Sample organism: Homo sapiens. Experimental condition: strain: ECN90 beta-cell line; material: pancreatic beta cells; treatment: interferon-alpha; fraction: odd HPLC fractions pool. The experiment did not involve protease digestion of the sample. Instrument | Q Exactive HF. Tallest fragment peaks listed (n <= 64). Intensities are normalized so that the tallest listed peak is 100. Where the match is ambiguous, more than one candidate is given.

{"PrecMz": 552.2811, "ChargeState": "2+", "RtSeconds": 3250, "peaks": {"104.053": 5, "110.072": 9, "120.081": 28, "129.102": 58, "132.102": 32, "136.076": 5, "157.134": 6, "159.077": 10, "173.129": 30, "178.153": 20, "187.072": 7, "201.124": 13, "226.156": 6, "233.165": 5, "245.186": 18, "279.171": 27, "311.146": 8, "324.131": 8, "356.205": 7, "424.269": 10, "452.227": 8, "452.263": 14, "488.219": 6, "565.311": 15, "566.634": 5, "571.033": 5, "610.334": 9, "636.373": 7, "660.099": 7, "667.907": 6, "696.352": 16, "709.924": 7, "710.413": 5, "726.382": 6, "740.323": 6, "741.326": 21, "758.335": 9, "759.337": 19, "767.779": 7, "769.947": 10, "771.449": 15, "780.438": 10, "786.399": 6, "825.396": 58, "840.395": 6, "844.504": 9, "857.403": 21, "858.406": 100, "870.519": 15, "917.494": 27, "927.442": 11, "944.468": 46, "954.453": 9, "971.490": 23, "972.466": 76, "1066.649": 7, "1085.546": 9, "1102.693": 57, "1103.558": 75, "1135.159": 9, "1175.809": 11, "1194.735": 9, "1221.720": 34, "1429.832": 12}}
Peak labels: y1 +I = 132.10, y2 +F = 279.17, y6 = 780.44, y7 +H = 917.49, b2 +GE = 187.07, b3 +H = 324.13, b4 +K = 452.23, b5 +I = 565.31, b6 +M = 696.35, b7 +E = 825.40, b8 +F = 972.47, b8-H2O = 954.45, a2 = 159.08, a8 = 944.47, parent = 1103.56, imm M = 104.05, imm H = 110.07, imm F = 120.08
Leading candidate: GEHKIMEFI - 99%
PTMs: none | Calculated monoisotopic mass: 1102.5481 Da | Mass error: -0.4 ppm | Intensity explained: 40% | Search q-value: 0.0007 | Protein match: 5'-3' exoribonuclease 1 (XRN1, Q8IZH2) | Residues: 177-185 | Measured neutral mass: 1102.548 Da | Order not shown by the fragments: G1-E2